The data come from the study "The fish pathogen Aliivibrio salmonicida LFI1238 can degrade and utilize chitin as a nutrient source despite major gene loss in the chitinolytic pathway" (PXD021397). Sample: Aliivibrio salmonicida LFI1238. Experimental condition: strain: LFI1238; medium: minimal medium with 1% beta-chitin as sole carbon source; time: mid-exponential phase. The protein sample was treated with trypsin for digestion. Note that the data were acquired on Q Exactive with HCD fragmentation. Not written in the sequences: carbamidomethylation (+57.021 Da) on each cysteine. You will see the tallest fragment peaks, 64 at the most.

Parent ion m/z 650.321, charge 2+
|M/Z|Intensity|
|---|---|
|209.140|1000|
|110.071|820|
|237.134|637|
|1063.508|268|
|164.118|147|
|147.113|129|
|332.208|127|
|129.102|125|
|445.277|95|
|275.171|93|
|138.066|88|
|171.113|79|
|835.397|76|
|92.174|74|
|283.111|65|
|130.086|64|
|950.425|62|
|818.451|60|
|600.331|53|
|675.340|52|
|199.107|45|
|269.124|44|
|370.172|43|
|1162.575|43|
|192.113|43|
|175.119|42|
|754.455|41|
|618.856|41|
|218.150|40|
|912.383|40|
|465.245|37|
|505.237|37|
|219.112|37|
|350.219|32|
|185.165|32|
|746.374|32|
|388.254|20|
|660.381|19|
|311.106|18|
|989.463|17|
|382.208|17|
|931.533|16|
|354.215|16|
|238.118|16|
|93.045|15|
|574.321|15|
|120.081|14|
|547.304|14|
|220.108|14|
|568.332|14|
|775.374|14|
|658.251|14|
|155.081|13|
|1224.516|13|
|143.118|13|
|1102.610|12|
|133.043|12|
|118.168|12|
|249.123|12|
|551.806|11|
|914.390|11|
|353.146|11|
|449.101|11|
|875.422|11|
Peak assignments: {"y1": 147.113, "y2": 218.150, "y3": 275.171, "y4": 388.254, "y5": 445.277, "y6": 574.321, "y8": 835.397, "y9": 950.425, "y10": 1063.508, "y11": 1162.575, "b2": 237.134, "b3": 350.219, "b4": 465.245, "b8": 912.383, "y1-H2O": 129.102, "y1-NH3": 130.086, "b3-H2O": 332.208, "a2": 209.140, "int. GL-CO": 143.118, "int. GL": 171.113, "imm H": 110.071, "imm C(cam)": 133.043}
Possible sequences:
#1 HVIDTCEGLGAK: 99%
Modifications: only the fixed ones
Elemental formula: C54H90N16O19S
Calculated mass: 1298.6289 Da
Explained intensity: 74%
Protein: Bifunctional protein GlmU (glmU, B6EHG2)
Location: 35-46
Organism: Aliivibrio salmonicida
Observed mass: 1298.627 Da
Residues the ladder does not order: T5-C6
Another precursor seems to contribute: M(ox)YNEAGITNDR (2+), giving y1 175.119, b2 311.106, y4 505.237, y6 675.340, y7 746.374, y8 875.422, y9 989.463